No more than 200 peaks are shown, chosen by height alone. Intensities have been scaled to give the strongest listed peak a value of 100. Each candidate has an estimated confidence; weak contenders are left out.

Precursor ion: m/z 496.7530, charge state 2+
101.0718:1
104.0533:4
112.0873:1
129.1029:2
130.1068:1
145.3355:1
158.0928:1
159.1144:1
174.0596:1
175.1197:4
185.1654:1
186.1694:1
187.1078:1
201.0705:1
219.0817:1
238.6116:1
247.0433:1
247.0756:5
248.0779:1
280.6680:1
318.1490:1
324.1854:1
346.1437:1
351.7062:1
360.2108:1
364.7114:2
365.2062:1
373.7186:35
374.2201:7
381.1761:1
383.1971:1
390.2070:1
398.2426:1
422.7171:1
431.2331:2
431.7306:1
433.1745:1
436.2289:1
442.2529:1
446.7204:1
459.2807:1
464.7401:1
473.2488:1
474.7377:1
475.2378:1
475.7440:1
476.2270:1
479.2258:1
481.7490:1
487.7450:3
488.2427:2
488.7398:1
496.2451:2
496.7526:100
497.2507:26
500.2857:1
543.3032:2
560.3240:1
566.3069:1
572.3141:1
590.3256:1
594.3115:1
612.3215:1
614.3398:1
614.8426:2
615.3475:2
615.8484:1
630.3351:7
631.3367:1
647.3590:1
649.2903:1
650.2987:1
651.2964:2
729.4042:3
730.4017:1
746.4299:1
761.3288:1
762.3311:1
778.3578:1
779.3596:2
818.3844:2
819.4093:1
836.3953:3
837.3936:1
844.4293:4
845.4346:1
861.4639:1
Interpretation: MDVSTQRR (99%)
Calculated mass: 991.4869 Da | Bond coverage: 6 of 7 | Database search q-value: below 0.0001 | Protein: Large ribosomal subunit protein eL19 (rpl19e, Q6LXD5) | Position in protein: 1-8 | Measured neutral mass: 991.491 Da | Order not shown by the fragments: Q6-R7
Explained peaks:
175.1197	y1
459.2807	y3
560.3240	y4
280.6680	y4^2
647.3590	y5
324.1854	y5^2
746.4299	y6
373.7186	y6^2
861.4639	y7
431.2331	y7^2
247.0756	b2
346.1437	b3
433.1745	b4
818.3844	b7
158.0928	y1-17
442.2529	y3-17
543.3032	y4-17
630.3351	y5-17
729.4042	y6-17
364.7114	y6-18^2
365.2062	y6-17^2
844.4293	y7-17
422.7171	y7-17^2
219.0817	a2
318.1490	a3
487.7450	parent-18^2
496.7526	parent^2
159.1144	int VS-28
187.1078	int VS
473.2488	int STQR
101.0718	imm(Q)
104.0533	imm(M)
112.0873	imm(R-17)
248.0779	b2 M+1
374.2201	y6^2 M+1
431.7306	y7^2 M+1
488.2427	parent-18^2 M+1
488.7398	parent-18^2 M+2
497.2507	parent^2 M+1
631.3367	y5-17 M+1
730.4017	y6-17 M+1
845.4346	y7-17 M+1

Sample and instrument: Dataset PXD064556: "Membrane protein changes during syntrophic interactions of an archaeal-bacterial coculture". Species listed for the study: Nitratidesulfovibrio vulgaris str. Hildenborough and Methanococcus maripaludis S2. Sample conditions: material: whole cells; medium: CCMA medium, anaerobic, 37 °C; time: stationary phase. Cleaved with trypsin. Tandem mass spectra were obtained on Orbitrap Exploris 480 by means of HCD fragmentation.